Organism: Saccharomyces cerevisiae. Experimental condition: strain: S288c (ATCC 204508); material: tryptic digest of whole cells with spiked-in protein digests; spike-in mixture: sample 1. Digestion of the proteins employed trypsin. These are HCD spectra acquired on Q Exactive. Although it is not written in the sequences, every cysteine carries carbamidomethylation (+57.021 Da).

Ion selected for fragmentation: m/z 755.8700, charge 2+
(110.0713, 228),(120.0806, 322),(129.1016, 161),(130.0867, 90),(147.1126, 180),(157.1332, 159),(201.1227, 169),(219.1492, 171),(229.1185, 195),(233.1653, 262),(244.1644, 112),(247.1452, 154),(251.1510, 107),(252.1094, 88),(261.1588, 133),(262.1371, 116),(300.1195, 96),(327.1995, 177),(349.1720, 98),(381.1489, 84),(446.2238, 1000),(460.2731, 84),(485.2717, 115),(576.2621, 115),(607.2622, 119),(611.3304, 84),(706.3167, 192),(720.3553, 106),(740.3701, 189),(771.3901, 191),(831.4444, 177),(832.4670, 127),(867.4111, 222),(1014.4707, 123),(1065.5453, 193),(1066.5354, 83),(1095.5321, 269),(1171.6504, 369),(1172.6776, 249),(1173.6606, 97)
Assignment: FVIHNEPIDPSDK - probable
Formula: C68H103N17O22; Calculated mass: 1509.7464 Da; Explained intensity: 58%; Backbone bonds with an ion: 9 of 12; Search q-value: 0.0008; Protein: Long-chain-fatty-acid--CoA ligase 4 (FAA4, P47912); Residues the ladder does not order: F1-V2, P7-D9
Fragment ions: 147.1126 y_1 +K, 262.1371 y_2 +D, 349.1720 y_3 +S, 446.2238 y_4 +P, 771.3901 y_7 +PID, 1014.4707 y_9 +NE, 576.2621 y_10^2+ +H, 247.1452 b_2 +FV, 611.3304 b_5 +IHN, 740.3701 b_6 +E, 1065.5453 b_9 +PID, 129.1016 y_1-H2O, 130.0867 y_1-NH3, 219.1492 a_2, 201.1227 ID-CO internal, 229.1185 ID internal, 251.1510 IH internal, 252.1094 HN internal, 300.1195 DPS internal, 381.1489 HNE internal, 110.0713 immonium H, 120.0806 immonium F